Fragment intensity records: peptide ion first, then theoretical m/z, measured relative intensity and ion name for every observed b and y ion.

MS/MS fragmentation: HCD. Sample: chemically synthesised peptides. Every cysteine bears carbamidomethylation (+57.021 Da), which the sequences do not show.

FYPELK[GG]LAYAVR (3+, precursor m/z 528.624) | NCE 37
175.119 32 y1+
254.648 3 y4++
274.187 11 y2+
311.139 13 b2+
345.224 37 y3+
467.777 5 y7++
508.288 81 y4+
524.319 5 y8++
579.325 100 y5+
637.367 31 y10++
692.409 89 y6+
892.456 3 b6+
934.547 40 y7+
1047.631 40 y8+
1176.674 20 y9+

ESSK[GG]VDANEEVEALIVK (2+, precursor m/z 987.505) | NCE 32
147.113 27 y1+
246.181 44 y2+
359.265 31 y3+
472.349 25 y4+
543.386 25 y5+
546.252 10 b4+
645.320 13 b5+
672.429 31 y6+
760.347 9 b6+
771.497 11 y7+
900.540 17 y8+
1029.583 18 y9+
1143.626 34 y10+
1203.512 9 b10+
1214.663 34 y11+
1329.690 100 y12+
1428.758 49 y13+

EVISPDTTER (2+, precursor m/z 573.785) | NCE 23
175.119 1 y1+
229.118 41 b2+
342.202 15 b3+
359.672 35 y6++
403.188 36 y7++
405.209 2 y3+
429.234 11 b4+
459.730 16 y8++
506.257 4 y4+
509.264 2 y9++
621.284 4 y5+
718.337 100 y6+
805.369 77 y7+
918.453 50 y8+

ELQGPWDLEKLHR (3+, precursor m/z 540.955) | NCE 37
175.119 66 y1+
243.134 13 b2+
277.182 7 y4++
312.178 49 y2+
341.703 4 y5++
371.193 2 b3+
398.245 21 y6++
425.262 51 y3+
455.759 31 y7++
525.267 1 b5+
548.799 34 y8++
553.357 63 y4+
597.325 59 y9++
625.836 100 y10++
682.399 70 y5+
689.865 2 y11++
795.484 69 y6+
910.510 91 y7+
1096.590 40 y8+
1193.643 7 y9+
1250.664 2 y10+

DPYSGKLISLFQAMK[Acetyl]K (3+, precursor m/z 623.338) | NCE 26
147.113 14 y1+
213.087 22 b2+
317.218 13 y2+
324.181 8 y5++
376.150 12 b3+
397.715 32 y6++
448.259 26 y3+
519.296 100 y4+
611.329 11 b11++
647.354 59 y5+
703.415 26 y12++
746.931 57 y13++
761.383 23 b7+
794.423 84 y6+
828.463 67 y14++
874.467 13 b8+
907.507 25 y7+
961.499 29 b9+
994.539 40 y8+
1074.583 34 b10+
1221.651 11 b11+

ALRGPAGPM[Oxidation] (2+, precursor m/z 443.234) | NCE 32
166.053 18 y1+
185.128 1 b2+
263.106 57 y2+
312.185 2 b7++
320.127 20 y3+
341.230 10 b3+
360.711 3 b8++
398.251 4 b4+
495.304 3 b5+
545.239 1 y6+
566.341 28 b6+
623.362 100 b7+
701.340 7 y7+

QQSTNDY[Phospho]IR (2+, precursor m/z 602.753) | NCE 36
175.119 71 y1+
257.124 11 b2+
288.203 21 y2+
531.233 56 y3+
646.260 58 y4+
760.303 77 y5+
861.350 50 y6+
948.382 100 y7+

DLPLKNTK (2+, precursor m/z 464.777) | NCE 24
147.113 3 y1+
229.118 11 b2+
326.171 2 b3+
350.721 100 y6++
362.203 1 y3+
407.263 14 y7++
490.298 4 y4+
603.382 4 y5+
700.435 47 y6+
782.441 1 b7+

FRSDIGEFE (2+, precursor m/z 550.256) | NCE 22
148.060 30 y1+
295.129 59 y2+
304.177 1 b2+
403.196 6 b7++
424.171 1 y3+
476.722 10 y8++
481.193 4 y4+
506.236 3 b4+
619.320 14 b5+
676.341 8 b6+
805.384 100 b7+
952.452 41 b8+

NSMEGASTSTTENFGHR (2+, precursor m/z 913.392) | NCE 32
175.119 23 y1+
202.082 45 b2+
312.178 9 y2+
333.123 44 b3+
369.199 25 y3+
462.165 15 b4+
516.268 13 y4+
519.187 5 b5+
524.744 2 y9++
575.268 3 y10++
590.224 9 b6+
618.784 4 y11++
630.311 29 y5+
677.256 4 b7+
682.813 10 y13++
747.334 9 y14++
759.353 17 y6+
812.855 11 y15++
856.371 5 y16++
860.401 31 y7+
961.449 31 y8+
1048.481 62 y9+
1149.528 57 y10+
1236.560 100 y11+
1307.597 29 y12+
1364.619 80 y13+
1493.661 37 y14+
1624.702 5 y15+

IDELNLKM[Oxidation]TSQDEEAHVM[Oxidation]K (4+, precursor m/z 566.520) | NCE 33
147.113 51 y1+
229.118 100 b2+
265.641 9 y4++
294.148 66 y2+
301.160 17 y5++
358.161 66 b3+
365.681 6 y6++
393.217 46 y3+
430.203 15 y7++
487.716 14 y8++
530.276 65 y4+
551.745 6 y9++
560.264 21 y14+++
585.288 36 b5+
595.261 17 y10++
598.278 16 y15+++
601.313 55 y5+
635.973 27 y16+++
678.987 14 y17+++
717.330 22 y18+++
719.303 24 y12++
730.355 46 y6+
783.350 37 y13++
839.892 23 y14++
859.398 41 y7+
896.914 29 y15++
953.456 17 y16++
974.425 59 y8+
1102.483 22 y9+
1189.515 8 y10+
1290.563 14 y11+

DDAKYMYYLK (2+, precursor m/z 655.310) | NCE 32
147.113 78 y1+
231.061 36 b2+
260.197 39 y2+
302.098 8 b3+
423.260 22 y3+
430.193 9 b4+
504.765 19 y7++
540.283 40 y8++
593.257 25 b5+
597.797 15 y9++
717.364 33 y5+
724.297 17 b6+
880.427 100 y6+
887.360 28 b7+
1008.522 18 y7+
1050.424 16 b8+
1079.559 7 y8+
1163.508 4 b9+